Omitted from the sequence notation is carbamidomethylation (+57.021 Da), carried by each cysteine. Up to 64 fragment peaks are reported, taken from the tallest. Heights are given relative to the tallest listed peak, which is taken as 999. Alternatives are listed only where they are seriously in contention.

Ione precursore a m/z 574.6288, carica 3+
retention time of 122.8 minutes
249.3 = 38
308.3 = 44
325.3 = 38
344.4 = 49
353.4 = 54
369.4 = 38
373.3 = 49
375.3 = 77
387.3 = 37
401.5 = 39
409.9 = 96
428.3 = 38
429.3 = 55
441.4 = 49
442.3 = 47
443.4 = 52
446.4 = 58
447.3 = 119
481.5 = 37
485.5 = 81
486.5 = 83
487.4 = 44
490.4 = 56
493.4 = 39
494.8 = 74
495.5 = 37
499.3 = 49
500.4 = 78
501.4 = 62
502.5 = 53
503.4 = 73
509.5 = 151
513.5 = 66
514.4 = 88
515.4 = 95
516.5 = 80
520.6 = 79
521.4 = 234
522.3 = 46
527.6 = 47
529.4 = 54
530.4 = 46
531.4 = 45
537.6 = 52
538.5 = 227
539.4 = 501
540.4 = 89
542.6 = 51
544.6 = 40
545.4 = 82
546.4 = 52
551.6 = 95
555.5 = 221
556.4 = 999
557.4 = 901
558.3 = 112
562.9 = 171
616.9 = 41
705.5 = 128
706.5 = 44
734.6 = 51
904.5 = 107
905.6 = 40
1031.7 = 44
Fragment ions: 375.3 = y3 +LSR; 490.4 = y4 +D; 705.5 = y6 +QS; 409.9 = y7(2+) +L; 494.8 = y9(2+) +GL; 551.6 = y10(2+) +L; 373.3 = b4; 734.6 = b7 +TM(ox)L; 904.5 = b9 +GL; 509.5 = b10(2+) +L; 706.5 = y6 iso1; 905.6 = b9 iso1
Shortlist:
1) GSLDTM(ox)LGLLQSDLSR, probability 0.90
Modified residues: oxidation on M6
Calculated monoisotopic mass: 1720.8666 Da
Mass error: -1.1 ppm
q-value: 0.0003
Residues whose order the peaks leave open: G1-D4, T5-M6, G8-L9, Q11-S12, L14-R16

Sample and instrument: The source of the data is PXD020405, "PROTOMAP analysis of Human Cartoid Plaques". The sample was sourced from Homo sapiens. Sample conditions: material: carotid atherosclerotic plaque tissue; clinical group: carotid atherosclerosis; method: SDS-PAGE in-gel tryptic digest, label-free LC-MS/MS; fraction: gel band 11. Enzymatic digestion was performed using trypsin. Tandem mass spectra were obtained by CID. Fragments were measured at unit resolution, so match them within 0.5 m/z.